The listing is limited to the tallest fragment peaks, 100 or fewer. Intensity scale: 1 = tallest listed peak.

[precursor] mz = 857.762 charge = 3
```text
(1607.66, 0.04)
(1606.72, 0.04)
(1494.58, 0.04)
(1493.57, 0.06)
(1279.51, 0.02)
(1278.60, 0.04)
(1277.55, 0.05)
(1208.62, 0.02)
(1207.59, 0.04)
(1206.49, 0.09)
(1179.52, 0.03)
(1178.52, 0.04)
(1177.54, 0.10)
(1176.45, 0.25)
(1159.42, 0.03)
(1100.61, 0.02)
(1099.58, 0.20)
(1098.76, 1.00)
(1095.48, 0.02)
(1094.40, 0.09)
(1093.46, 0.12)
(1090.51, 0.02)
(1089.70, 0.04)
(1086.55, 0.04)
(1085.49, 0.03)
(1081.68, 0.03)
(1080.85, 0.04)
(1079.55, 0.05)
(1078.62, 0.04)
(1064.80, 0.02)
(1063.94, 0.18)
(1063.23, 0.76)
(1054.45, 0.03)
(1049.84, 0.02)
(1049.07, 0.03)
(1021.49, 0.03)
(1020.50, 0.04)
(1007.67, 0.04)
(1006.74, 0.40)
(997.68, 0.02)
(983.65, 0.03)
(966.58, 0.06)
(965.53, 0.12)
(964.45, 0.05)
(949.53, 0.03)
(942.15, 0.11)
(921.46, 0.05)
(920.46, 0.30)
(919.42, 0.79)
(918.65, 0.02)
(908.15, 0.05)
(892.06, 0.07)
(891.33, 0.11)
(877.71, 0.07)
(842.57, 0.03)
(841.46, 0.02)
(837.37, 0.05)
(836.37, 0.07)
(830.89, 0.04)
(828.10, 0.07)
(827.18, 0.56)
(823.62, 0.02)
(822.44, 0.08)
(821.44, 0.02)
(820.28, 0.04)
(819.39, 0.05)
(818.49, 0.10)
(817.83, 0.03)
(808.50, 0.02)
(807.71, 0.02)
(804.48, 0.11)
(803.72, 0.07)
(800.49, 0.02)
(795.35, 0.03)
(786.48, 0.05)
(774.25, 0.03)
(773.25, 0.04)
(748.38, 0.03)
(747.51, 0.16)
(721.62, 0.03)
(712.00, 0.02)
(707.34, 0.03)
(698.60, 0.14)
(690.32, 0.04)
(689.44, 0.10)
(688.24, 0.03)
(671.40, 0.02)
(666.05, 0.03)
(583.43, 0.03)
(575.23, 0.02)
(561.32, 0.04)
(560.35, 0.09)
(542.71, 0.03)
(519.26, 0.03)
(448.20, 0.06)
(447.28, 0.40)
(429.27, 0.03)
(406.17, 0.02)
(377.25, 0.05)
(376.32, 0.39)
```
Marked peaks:
* 376.32 = y1+
* 377.25 = y1+ M+1
* 429.27 = y2-H2O+
* 447.28 = y2+
* 448.20 = y2+ M+1
* 560.35 = y3+
* 561.32 = y3+ M+1
* 671.40 = y4-H2O+
* 689.44 = y4+
* 690.32 = y4+ M+1
* 698.60 = y10++
* 747.51 = b12++
* 800.49 = y5-H2O+
* 818.49 = y5+
* 819.39 = y5+ M+1
* 827.18 = y12++
* 891.33 = a7+
* 919.42 = b7+
* 920.46 = b7+ M+1
* 942.15 = b15++
* 965.53 = y6+
* 966.58 = y6+ M+1
* 1006.74 = b16++
* 1049.07 = y16++
* 1063.23 = b17++
* 1078.62 = y7+
* 1098.76 = b18++
* 1176.45 = b9+
* 1177.54 = b9+ M+1
* 1493.57 = b12+
* 1494.58 = b12+ M+1
* 1606.72 = b13+
* 1607.66 = b13+ M+1
Best match: (tmt)-GTSDDDVPC(cam)PGYLFEEIAK(tmt) (0.99)
Formula: C108[13C]8H177N23[15N]2O38S; Theoretical neutral mass: 2570.2616 Da; Matched intensity: 68%; Bond coverage: 10 of 18; Organism: Homo sapiens; Measured neutral mass: 2570.264 Da; Order taken from the database: G1-S3, D4-V7, P8-C9, P10-Y12

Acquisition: The sample derives from Homo sapiens. The sample: fraction: 18. Digestion protease: trypsin. Instrument = Orbitrap Fusion Lumos; fragmentation = CID. Fragment masses are of low resolution, good to about 0.5 m/z.